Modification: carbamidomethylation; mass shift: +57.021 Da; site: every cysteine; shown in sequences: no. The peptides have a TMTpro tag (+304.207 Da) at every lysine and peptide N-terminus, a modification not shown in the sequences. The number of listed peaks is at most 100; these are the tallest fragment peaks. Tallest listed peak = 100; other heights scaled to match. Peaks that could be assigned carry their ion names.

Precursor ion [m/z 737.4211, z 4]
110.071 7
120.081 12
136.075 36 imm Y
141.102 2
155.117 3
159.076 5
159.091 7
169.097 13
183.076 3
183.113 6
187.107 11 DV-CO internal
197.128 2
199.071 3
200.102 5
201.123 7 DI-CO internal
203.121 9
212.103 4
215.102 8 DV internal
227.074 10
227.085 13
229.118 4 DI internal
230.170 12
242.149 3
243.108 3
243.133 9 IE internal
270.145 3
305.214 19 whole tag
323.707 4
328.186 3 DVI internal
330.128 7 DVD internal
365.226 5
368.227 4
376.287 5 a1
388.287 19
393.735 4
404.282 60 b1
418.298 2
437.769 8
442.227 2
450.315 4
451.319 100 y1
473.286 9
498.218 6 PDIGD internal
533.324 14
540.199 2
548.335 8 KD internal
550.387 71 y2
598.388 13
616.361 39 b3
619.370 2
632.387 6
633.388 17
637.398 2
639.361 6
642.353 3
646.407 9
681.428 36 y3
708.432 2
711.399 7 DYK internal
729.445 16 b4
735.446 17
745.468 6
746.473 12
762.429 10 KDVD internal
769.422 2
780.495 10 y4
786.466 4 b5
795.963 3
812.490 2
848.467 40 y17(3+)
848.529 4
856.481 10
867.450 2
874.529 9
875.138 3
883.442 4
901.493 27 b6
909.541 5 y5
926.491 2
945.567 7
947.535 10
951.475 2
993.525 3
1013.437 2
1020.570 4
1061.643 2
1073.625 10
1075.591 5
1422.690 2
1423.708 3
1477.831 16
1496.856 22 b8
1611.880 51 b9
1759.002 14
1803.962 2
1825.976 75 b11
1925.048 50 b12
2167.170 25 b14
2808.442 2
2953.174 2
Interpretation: VPDIGDYKDVDVIEVMVK
Confidence: 99%
Mods: only the fixed ones
Calculated mass: 2945.6605 Da
Share of listed intensity explained: 64%
Backbone bonds with an ion: 14 of 17
Precursor neutral mass: 2945.655 Da
Order not shown by the fragments: P2-D3, Y7-K8, V10-D11

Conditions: Protein cleavage by trypsin. Measured on Orbitrap Exploris 480. The peak lists were processed by MaxQuant, which moves fragments of known charge to their 1+ m/z.